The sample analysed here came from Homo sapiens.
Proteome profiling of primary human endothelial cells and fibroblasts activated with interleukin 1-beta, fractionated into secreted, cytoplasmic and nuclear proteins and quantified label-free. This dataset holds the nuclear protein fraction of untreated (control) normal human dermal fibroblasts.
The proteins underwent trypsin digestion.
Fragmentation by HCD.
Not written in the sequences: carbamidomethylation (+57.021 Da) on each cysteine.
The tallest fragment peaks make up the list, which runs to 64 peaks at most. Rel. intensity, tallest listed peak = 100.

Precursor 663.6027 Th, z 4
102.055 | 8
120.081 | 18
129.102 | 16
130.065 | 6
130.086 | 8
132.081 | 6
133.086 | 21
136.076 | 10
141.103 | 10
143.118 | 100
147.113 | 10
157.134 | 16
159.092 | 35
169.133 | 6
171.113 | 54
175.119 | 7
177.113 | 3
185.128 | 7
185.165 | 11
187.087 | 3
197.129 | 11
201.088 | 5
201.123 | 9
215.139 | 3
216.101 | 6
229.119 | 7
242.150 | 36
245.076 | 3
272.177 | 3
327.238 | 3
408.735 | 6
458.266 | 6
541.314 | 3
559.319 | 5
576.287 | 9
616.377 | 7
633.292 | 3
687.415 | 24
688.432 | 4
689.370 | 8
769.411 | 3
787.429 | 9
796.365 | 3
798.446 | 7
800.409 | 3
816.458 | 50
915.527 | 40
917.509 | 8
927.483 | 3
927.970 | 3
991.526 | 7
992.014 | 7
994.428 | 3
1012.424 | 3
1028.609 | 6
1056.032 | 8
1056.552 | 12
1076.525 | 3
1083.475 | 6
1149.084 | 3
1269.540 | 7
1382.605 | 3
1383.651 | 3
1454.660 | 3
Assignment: GLALWEAYREFESAIVEAARLEK 99%
Modified residues: none | Elemental formula: C121H187N31O36 | Mass error: +2.3 ppm | Share of listed intensity explained: 69% | Bond coverage: 11 of 22 | From protein: Spliceosome associated factor 3, U4/U6 recycling protein (SART3, Q15020) | Protein's organism: Homo sapiens | Observed mass: 2650.382 Da | Order not shown by the fragments: G1-L2, A7-A14, A19-E22
Labelled peaks: 147.113: y1 | 616.377: y5 | 687.415: y6 | 816.458: y7 | 408.735: y7++ | 915.527: y8 | 458.266: y8++ | 1028.609: y9 | 991.526: y17++ | 1149.084: y19++ | 171.113: b2 | 242.150: b3 | 541.314: b5 | 129.102: y1-H2O | 130.086: y1-NH3 | 798.446: y7-H2O | 143.118: a2 | 157.134: internal LA-CO | 185.128: internal LA | 201.088: internal EA | 201.123: internal VE-CO | 229.119: internal VE | 102.055: immonium E | 120.081: immonium F | 136.076: immonium Y | 159.092: immonium W